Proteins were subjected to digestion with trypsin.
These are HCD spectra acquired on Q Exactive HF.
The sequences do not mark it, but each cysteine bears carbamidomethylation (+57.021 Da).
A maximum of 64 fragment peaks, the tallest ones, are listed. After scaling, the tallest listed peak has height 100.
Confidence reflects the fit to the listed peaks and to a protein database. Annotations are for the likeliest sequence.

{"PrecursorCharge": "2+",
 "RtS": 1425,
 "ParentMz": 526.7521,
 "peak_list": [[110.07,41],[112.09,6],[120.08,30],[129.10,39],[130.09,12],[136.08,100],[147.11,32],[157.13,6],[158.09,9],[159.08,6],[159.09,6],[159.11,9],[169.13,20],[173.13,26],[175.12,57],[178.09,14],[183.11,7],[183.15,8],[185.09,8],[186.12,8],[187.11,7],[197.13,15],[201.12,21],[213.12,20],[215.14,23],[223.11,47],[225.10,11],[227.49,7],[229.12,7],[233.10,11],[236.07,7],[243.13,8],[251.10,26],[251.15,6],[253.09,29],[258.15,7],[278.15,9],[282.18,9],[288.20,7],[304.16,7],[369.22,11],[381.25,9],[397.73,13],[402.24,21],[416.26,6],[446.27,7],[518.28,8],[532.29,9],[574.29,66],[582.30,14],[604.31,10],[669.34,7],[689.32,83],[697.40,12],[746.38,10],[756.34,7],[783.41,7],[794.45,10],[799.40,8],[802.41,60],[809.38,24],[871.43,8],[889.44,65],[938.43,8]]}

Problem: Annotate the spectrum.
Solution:
  175.12 y1 +R
  288.20 y2 +I
  402.24 y3 +N
  574.29 y5 +GD
  689.32 y6 +D
  802.41 y7 +L
  889.44 y8 +S
  251.10 b2 +YS
  158.09 y1-17
  871.43 y8-18
  223.11 a2
  173.13 internal SL-28
  183.11 internal SL-18
  201.12 internal SL
  229.12 internal LD
  112.09 immonium R-17
  136.08 immonium Y

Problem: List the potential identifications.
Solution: {"YSLDGDNIR": "secure"}